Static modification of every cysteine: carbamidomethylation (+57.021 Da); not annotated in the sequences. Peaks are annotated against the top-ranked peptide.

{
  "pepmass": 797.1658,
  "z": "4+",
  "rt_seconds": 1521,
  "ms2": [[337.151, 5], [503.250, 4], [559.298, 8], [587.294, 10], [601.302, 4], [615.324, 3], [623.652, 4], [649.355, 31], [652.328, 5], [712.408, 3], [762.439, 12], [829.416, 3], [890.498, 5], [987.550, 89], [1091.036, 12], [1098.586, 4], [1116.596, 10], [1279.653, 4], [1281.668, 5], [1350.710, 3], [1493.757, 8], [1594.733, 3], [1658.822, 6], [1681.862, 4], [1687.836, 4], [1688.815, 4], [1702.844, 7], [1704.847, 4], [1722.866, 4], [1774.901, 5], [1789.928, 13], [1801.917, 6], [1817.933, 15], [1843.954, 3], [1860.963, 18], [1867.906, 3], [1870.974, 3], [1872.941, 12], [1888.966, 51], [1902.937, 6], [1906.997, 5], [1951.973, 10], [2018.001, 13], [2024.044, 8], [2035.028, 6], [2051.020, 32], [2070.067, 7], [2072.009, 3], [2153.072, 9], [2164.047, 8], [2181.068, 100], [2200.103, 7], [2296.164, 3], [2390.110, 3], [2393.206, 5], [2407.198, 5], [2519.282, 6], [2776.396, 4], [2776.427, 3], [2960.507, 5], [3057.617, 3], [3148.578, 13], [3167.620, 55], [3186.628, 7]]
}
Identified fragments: 649.355 y5, 762.439 y6, 890.498 y7, 987.550 y8, 1116.596 y9, 1279.653 y10, 1350.710 y11, 2776.396 y24, 2960.507 y26, 3057.617 y27, 1722.866 b16, 1906.997 b18, 2070.067 b19, 2296.164 b21, 1098.586 y9-H2O, 829.416 y14-NH3(2+), 587.294 b6-NH3, 1493.757 b14-H2O, 1704.847 b16-H2O, 1817.933 b17-H2O, 1888.966 b18-H2O, 2181.068 b20-H2O, 1091.036 b20-H2O(2+), 2407.198 b22-NH3, 2519.282 b23-H2O, 503.250 internal PYIE, 712.408 internal PQLPYI
Rank 1: QPALGHPGQRPDKEPNLAYEPQLPYIEK
How sure: good, 90%
Modifications: none | Molecular formula: C144H221N39O43 | Calculated monoisotopic mass: 3184.6305 Da | Explained intensity: 57%

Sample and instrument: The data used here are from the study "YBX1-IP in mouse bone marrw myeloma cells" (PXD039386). Source species: Mus musculus. The sample was digested using trypsin. Tandem mass spectra were obtained on Q Exactive HF by means of CID fragmentation.